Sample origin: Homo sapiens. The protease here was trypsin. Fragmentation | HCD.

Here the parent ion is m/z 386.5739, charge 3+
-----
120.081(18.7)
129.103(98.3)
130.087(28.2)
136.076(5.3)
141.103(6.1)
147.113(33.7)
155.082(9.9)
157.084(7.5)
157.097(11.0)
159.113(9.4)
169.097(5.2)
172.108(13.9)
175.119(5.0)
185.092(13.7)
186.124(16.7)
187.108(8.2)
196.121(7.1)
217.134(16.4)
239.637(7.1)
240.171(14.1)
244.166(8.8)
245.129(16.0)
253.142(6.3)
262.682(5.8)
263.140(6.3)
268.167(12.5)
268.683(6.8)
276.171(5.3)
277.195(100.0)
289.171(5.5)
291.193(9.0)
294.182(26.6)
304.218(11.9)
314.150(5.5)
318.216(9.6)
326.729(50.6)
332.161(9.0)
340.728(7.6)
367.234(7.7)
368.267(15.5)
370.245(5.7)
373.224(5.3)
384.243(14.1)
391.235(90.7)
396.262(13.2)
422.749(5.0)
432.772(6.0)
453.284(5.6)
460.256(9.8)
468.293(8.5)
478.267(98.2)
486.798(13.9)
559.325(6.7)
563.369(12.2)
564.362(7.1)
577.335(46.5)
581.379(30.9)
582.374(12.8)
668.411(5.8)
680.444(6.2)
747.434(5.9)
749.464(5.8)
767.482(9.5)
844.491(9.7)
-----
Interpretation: GKKPGIVSPFK [99%]
Mods: none
Chemical formula: C55H92N14O13
Calculated mass: 1156.6968 Da
Precursor mass error: +2.6 ppm
Explained intensity: 72%
Bond coverage: 9 of 10
Protein match: Cerebral cavernous malformations 2 protein (CCM2, Q9BSQ5)
Organism: Homo sapiens
Residues whose order the peaks leave open: G1-K2
Interpreted peaks: imm(F) at 120.08; y1-H2O at 129.10; y1-NH3 at 130.09; y1 at 147.11; int(PG) at 155.08; int(SP-CO) at 157.10; int(VS-CO) at 159.11; b2-NH3 at 169.10; int(SP) at 185.09; b2 at 186.12; int(VS) at 187.11; y3^2 at 196.12; int(PF-CO) at 217.13; y4^2 at 239.64; int(PF) at 245.13; int(PGI) at 268.17; y2-H2O at 276.17; y5^2 at 289.17; b6^2 at 291.19; y2 at 294.18; int(SPF-H2O) at 314.15; int(SPF) at 332.16; b7^2 at 340.73; int(PGIV) at 367.23; y3-H2O at 373.22; b8^2 at 384.24; y3 at 391.24; int(KPGI) at 396.26; y8^2 at 422.75; b9^2 at 432.77; y4-H2O at 460.26; b5 at 468.29; y4 at 478.27; y9^2 at 486.80; y5-H2O at 559.33; b6-H2O at 563.37; y5 at 577.34; b6 at 581.38; b7 at 680.44; y7 at 747.43; b8-H2O at 749.46; b8 at 767.48; y8 at 844.49